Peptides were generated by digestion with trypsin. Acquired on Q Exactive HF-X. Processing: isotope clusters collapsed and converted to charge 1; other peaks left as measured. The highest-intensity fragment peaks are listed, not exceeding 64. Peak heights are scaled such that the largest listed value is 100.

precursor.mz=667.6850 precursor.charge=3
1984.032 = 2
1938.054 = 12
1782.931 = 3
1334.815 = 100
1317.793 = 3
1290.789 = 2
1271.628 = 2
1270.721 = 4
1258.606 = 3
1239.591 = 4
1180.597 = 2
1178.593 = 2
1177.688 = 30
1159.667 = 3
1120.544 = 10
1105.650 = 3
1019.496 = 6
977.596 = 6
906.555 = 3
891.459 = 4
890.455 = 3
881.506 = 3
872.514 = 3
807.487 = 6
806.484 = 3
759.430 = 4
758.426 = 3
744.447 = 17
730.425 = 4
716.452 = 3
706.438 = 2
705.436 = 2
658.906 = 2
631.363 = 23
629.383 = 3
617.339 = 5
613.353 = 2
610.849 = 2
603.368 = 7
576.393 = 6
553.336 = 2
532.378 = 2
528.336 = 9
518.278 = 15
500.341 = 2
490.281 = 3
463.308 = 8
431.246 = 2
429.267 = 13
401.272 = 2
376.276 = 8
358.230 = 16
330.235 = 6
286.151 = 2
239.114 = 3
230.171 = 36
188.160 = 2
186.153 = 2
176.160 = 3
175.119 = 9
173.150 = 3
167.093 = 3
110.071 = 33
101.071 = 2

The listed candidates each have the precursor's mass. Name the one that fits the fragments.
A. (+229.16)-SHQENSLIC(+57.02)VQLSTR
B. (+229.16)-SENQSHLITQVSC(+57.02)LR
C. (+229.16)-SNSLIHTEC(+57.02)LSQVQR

(+229.16)-SNSLIHTEC(+57.02)LSQVQR, candidate C. Compare the matched b and y ions: 1 for A, 1 for B and 12 for C.

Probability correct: 0.99
Peak annotations:
y_1: 175.119
y_5: 617.339
y_6: 730.425
y_7: 890.455
y_8: 1019.496
y_9: 1120.544
b_2: 431.246
b_3: 518.278
b_4: 631.363
b_5: 744.447
b_6: 881.506
b_9: 1271.628
y_2-NH3: 286.151
y_10-H2O: 1239.591
b_4-H2O: 613.353
a_3: 490.281
a_4: 603.368
a_5: 716.452
Imm-Q: 101.071
Imm-H: 110.071
whole tag: 230.171